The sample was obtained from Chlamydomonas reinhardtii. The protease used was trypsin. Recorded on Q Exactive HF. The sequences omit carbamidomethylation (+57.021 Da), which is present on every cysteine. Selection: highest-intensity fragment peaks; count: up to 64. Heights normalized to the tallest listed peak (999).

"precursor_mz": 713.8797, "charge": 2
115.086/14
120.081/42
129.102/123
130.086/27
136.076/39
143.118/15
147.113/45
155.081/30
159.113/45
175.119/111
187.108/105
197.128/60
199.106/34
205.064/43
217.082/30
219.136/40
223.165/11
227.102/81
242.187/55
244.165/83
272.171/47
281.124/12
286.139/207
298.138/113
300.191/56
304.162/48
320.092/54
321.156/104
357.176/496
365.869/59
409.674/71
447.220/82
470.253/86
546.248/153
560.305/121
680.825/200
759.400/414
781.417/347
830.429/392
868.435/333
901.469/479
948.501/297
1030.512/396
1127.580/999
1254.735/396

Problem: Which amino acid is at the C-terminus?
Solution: Lysine (K)

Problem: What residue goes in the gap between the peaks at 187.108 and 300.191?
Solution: A difference of 113.083 is observed; it matches leucine or isoleucine (L/I), residue mass 113.084.

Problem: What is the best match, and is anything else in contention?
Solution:
1. SVLPEAAGAAGADAVK (high)

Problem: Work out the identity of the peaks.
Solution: 129.102 y1-H2O, 130.086 y1-NH3, 147.113 y1, 159.113 a2, 187.108 b2, 199.106 PE-CO internal, 227.102 PE internal, 286.139 DAV internal, 298.138 PEA internal, 300.191 b3, 357.176 ADAV internal, 560.305 y6, 759.400 y9, 830.429 y10, 901.469 y11, 1030.512 y12, 1127.580 y13

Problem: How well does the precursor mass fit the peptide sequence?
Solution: Against the calculated m/z of 713.8805, the error is -1.1 ppm.

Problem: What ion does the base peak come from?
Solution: m/z 1127.580 is due to y13, that is, the last 13 residues (PEAAGAAGADAVK), charge 1+.

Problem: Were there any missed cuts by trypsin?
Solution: There are none.